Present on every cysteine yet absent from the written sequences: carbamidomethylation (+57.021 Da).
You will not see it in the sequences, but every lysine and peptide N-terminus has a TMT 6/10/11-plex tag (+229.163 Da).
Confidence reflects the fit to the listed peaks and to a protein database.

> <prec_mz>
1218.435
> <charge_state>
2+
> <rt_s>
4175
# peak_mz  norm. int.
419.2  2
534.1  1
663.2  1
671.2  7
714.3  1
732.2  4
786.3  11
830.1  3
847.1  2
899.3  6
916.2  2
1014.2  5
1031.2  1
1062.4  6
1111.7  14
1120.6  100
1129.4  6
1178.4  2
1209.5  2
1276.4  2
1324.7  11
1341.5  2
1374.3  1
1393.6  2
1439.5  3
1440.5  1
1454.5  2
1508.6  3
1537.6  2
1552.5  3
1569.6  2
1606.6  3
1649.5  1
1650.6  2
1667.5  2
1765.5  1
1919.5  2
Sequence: YYDDIYFDS[Phospho]DS[Phospho]EDEDR - 99%
Formula: C96[13C]4H137N20[15N]O46P2
Calculated mass: 2434.8606 Da
Explained intensity: 39%
Backbone bonds with an ion: 9 of 15
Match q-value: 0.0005
Neutral mass: 2434.855 Da
Order not fixed by the main ion series: Y1-D3, F7-D8, S9-D10, E14-R16
Fragment assignments: 419.2 is y3 | 534.1 is y4 | 663.2 is y5 | 671.2 is b3 | 732.2 is y6-H3PO4 | 786.3 is b4 | 830.1 is y6 | 847.1 is y7-H3PO4 | 899.3 is b5 | 1014.2 is y8-H3PO4 | 1062.4 is b6 | 1129.4 is y9-H3PO4 | 1276.4 is y10-H3PO4 | 1324.7 is b8 | 1393.6 is b9-H3PO4 | 1439.5 is y11-H3PO4 | 1440.5 is y11-H3PO4 iso1 | 1508.6 is b10-H3PO4 | 1537.6 is y11 | 1552.5 is y12-H3PO4 | 1606.6 is b10 | 1667.5 is y13-H3PO4

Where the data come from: The sample was prepared from Homo sapiens. Sample details: strain: HEK293T; material: cells; extract: phosphopeptide enrichment (Fe-NTA); fraction: 2. Proteolysis: trypsin. Spectra from Orbitrap Fusion Lumos, fragmentation method CID. Fragments were measured at unit resolution, so match them within 0.5 m/z.